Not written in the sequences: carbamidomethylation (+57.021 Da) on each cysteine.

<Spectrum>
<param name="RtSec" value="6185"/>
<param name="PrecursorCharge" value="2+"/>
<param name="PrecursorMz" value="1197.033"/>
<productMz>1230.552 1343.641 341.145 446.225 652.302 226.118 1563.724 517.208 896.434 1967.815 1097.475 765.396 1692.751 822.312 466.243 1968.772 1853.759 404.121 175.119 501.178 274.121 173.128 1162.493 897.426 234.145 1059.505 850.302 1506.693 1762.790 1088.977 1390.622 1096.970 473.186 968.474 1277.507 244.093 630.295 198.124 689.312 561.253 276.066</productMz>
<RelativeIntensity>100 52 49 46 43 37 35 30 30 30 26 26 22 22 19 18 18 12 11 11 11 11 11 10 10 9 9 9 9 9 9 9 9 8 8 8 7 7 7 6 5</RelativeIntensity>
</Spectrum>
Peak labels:
mz,ion
175.119,y(1) +R
466.243,y(3) +QY
652.302,y(5) +GE
765.396,y(6) +L
896.434,y(7) +M
1059.505,y(8) +Y
1230.552,y(10) +GN
1343.641,y(11) +I
1506.693,y(12) +Y
1563.724,y(13) +G
1692.751,y(14) +E
1967.815,y(16) +DC
1096.970,y(18) 2+ +PQ
173.128,a(2)
198.124,internal-PQ-CO
226.118,internal-PQ
244.093,internal-QD
276.066,internal-DC
341.145,internal-PQD
404.121,internal-QDC
501.178,internal-PQDC
Candidate: TVPQDCEGYIGNYMLGEQYR 99%
Modifications: only the fixed ones
Molecular formula: C103H153N27O35S2
Monoisotopic mass: 2392.0464 Da
Backbone bonds with an ion: 13 of 19
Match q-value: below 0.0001
Neutral mass: 2392.051 Da

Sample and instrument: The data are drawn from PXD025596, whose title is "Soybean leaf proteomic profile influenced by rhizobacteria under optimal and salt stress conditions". Sampled organism(s): Glycine max. The sample: material: leaf; setting: growth chamber, vermiculite; time: 28 days after planting. Proteolysis: trypsin. Note that the instrument was Q Exactive HF.